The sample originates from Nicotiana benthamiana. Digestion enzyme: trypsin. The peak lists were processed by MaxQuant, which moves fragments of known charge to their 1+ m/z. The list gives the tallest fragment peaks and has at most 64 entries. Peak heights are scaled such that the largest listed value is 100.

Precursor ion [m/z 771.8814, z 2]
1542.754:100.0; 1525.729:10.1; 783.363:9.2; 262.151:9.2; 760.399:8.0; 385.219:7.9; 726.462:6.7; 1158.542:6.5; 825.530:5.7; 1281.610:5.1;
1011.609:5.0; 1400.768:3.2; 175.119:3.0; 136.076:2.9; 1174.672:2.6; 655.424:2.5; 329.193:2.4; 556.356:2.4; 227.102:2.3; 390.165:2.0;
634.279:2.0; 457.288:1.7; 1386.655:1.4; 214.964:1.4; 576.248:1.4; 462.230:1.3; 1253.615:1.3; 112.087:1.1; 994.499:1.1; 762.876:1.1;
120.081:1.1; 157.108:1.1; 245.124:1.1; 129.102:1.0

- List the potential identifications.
  RLDFIDAYSAESR [confident, 99%]

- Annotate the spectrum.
  immonium R-17: 112.087
immonium F: 120.081
immonium Y: 136.076
y1-18: 157.108
y1: 175.119
y2-17: 245.124
y2: 262.151
b3: 385.219
y4: 462.230
b6: 760.399
prec-18^2: 762.876
y7: 783.363
b8: 994.499
y10: 1158.542
a11: 1253.615
b11: 1281.610
y12: 1386.655
prec: 1542.754

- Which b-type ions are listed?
  b3, b6, b8 and b11.

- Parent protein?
  ABC transporter F family member 3 (LOC104211385, A0A1U7V8Z0, Nicotiana sylvestris), residues 310 to 322 (not unique: other genes encoding it, 1).